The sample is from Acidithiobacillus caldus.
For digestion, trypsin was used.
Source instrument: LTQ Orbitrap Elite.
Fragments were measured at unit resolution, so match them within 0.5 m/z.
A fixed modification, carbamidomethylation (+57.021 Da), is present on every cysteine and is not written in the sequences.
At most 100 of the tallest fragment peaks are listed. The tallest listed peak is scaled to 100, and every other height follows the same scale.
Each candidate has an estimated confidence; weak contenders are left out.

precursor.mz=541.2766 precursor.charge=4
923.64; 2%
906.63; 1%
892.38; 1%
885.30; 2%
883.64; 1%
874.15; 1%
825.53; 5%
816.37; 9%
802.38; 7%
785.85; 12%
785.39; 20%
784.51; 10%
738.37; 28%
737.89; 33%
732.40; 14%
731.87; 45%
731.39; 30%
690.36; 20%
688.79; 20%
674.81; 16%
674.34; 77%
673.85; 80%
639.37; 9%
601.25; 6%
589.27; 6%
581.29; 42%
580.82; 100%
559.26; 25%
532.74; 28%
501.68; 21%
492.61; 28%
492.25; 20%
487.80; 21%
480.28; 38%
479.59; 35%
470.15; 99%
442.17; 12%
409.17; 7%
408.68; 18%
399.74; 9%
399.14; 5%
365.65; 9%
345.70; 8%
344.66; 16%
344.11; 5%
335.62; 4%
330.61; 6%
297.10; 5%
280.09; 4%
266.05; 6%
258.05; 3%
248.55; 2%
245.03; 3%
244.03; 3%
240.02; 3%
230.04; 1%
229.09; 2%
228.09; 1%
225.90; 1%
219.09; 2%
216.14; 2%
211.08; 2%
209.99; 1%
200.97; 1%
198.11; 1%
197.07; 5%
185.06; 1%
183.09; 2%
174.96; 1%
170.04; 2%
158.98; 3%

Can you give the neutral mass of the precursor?
It comes to 2161.077 Da, via (m/z − 1.00728) × 4.

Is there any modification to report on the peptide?
No modifications to list.

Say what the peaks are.
480.28 = y4, 297.10 = y5++, 690.36 = y6, 581.29 = y10++, 673.85 = y11++, 737.89 = y12++, 492.61 = y12+++, 802.38 = y13++, 216.14 = b2, 559.26 = b5, 280.09 = b5++, 344.66 = b6++, 816.37 = b7, 408.68 = b7++, 501.68 = b8++, 601.25 = b10++, 785.39 = b13++, 442.17 = b4-H2O, 158.98 = immonium W

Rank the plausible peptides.
SKDEVEQWAQRDPIGIYK
ID confidence: confident, 99%

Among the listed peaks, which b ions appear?
b2, b5, b6, b7, b8, b10 and b13.

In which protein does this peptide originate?
Pyruvate dehydrogenase E1 component subunit alpha (pdhA, A0A1E7YTB1), residues 252 to 269.

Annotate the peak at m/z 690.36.
The m/z 690.36 peak is y6, meaning the last 6 residues (PIGIYK), charge 1+.